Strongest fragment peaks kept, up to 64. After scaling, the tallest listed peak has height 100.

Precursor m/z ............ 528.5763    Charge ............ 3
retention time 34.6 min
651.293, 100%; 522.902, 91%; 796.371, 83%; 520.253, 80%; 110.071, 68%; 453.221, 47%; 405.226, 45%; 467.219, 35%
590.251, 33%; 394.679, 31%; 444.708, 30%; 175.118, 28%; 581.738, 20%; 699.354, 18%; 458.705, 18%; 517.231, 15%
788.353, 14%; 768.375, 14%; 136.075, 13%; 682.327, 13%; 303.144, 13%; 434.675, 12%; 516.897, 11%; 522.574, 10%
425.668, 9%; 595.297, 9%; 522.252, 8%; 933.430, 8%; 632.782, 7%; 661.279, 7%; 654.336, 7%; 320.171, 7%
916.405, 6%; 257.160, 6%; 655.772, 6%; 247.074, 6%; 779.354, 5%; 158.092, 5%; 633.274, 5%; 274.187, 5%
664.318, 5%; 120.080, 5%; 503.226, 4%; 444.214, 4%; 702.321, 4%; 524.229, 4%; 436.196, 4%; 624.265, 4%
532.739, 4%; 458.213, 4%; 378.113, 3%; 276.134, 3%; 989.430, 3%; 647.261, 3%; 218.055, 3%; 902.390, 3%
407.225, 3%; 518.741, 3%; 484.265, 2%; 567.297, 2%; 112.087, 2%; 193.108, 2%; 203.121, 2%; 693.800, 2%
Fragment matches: 175.118 -> y1, 274.187 -> y2, 405.226 -> y3, 520.253 -> y4, 651.293 -> y5, 788.353 -> y6, 394.679 -> y6++, 902.390 -> y7, 989.430 -> y8, 632.782 -> y10++, 320.171 -> b2, 595.297 -> b4, 682.327 -> b5, 796.371 -> b6, 933.430 -> b7, 467.219 -> b7++, 532.739 -> b8++, 590.251 -> b9++, 655.772 -> b10++, 158.092 -> y1-NH3, 257.160 -> y2-NH3, 503.226 -> y4-NH3, 624.265 -> y10-NH3++, 702.321 -> y11-NH3++, 303.144 -> b2-NH3, 664.318 -> b5-H2O, 916.405 -> b7-NH3, 458.213 -> b7-H2O++, 458.705 -> b7-NH3++, 524.229 -> b8-NH3++, 581.738 -> b9-NH3++, 647.261 -> b10-NH3++, 654.336 -> a5, 768.375 -> a6, 522.574 -> parent-H2O+++, 522.902 -> parent-NH3+++, 247.074 -> internal-MD, 276.134 -> internal-FQ, 378.113 -> internal-MDM, 110.071 -> imm H, 112.087 -> imm R-NH3, 120.080 -> imm F, 136.075 -> imm Y
Best hit: YRFQSNHMDMVR
Reliability: confident
Formula: C67H102N22O19S2 | Calculated mass: 1582.7133 Da | Protein's organism: Homo sapiens | Measured neutral mass: 1582.707 Da | Order not shown by the fragments: Y1-R2, F3-Q4

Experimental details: The sample originates from Homo sapiens. Protease: trypsin. The method of fragmentation was HCD.